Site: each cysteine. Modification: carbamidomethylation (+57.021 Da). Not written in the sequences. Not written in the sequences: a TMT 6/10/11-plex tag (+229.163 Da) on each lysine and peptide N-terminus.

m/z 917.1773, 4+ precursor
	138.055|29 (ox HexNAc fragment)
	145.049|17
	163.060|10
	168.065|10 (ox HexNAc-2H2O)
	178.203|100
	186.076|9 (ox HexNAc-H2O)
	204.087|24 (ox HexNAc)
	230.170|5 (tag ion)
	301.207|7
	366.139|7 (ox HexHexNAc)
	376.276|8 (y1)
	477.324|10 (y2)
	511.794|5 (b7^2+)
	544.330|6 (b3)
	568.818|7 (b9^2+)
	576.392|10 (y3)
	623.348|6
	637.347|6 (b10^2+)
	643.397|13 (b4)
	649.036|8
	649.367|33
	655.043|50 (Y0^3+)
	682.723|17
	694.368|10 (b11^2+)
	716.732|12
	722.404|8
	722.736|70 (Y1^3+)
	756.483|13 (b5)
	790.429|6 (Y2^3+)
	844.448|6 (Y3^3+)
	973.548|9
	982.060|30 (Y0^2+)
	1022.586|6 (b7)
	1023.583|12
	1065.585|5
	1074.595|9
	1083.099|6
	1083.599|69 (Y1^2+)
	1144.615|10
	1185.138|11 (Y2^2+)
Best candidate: VSQVLHEGGHN(+1702.58)VTK
Certainty: fairly confident
Modifications: an N-glycan of composition HexNAc2Hex8 on N11; Matched intensity: 61%; Bonds covered: 9 of 13; Observed mass: 3664.680 Da; Stretches of unproven order: V1-Q3, H6-E7

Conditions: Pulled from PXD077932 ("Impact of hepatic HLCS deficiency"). Biological source: Mus musculus. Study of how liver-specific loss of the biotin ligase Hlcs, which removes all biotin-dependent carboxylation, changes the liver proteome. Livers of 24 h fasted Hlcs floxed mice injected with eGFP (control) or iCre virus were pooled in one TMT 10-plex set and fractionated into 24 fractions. Experimental condition: run type: fraction series; material: liver; genotype: Hlcs floxed; time: 24 h fasted; tmt mix: eGFP-injected control and iCre-injected Hlcs liver knockout; fraction: 3. The digestion used trypsin. The peptide ions were fragmented by HCD; the mass spectrometer was Orbitrap Fusion Lumos.